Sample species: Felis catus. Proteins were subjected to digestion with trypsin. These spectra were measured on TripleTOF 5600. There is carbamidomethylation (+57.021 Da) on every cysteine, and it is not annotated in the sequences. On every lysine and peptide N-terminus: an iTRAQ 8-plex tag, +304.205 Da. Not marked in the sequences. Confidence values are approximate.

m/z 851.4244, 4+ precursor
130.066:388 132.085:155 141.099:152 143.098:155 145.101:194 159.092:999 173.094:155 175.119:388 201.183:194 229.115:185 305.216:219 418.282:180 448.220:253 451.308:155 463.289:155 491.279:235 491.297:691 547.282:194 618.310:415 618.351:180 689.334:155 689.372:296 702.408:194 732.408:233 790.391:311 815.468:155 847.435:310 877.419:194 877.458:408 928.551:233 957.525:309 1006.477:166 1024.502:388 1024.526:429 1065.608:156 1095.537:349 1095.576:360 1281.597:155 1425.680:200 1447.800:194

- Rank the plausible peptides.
  WPNLIHGPLDQGNCAGSWAFSTAAVASDR (0.90)

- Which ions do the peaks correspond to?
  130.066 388 unknown
132.085 155 unknown
141.099 152 unknown
143.098 155 unknown
145.101 194 unknown
159.092 999 imm. W
173.094 155 unknown
175.119 388 y1
201.183 194 unknown
229.115 185 unknown
305.216 219 unknown
418.282 180 unknown
448.220 253 y4
451.308 155 unknown
463.289 155 a1
491.279 235 unknown
491.297 691 b1
547.282 194 y5
618.310 415 y6
618.351 180 unknown
689.334 155 unknown
689.372 296 unknown
702.408 194 unknown
732.408 233 unknown
790.391 311 y8
815.468 155 b4
847.435 310 unknown
877.419 194 unknown
877.458 408 unknown
928.551 233 b5
957.525 309 unknown
1006.477 166 y10-18
1024.502 388 y10
1024.526 429 unknown
1065.608 156 b6
1095.537 349 y11
1095.576 360 unknown
1281.597 155 y12
1425.680 200 y14
1447.800 194 b10

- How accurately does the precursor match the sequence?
  Against the calculated m/z of 851.4202, the error is +4.9 ppm.

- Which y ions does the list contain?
  y1, y4, y5, y6, y8, y10, y11, y12 and y14.

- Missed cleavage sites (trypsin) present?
  Missed sites: 0.

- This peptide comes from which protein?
  SMB domain-containing protein (TINAGL1, A0ABI7Y9F1), residues 213 to 241.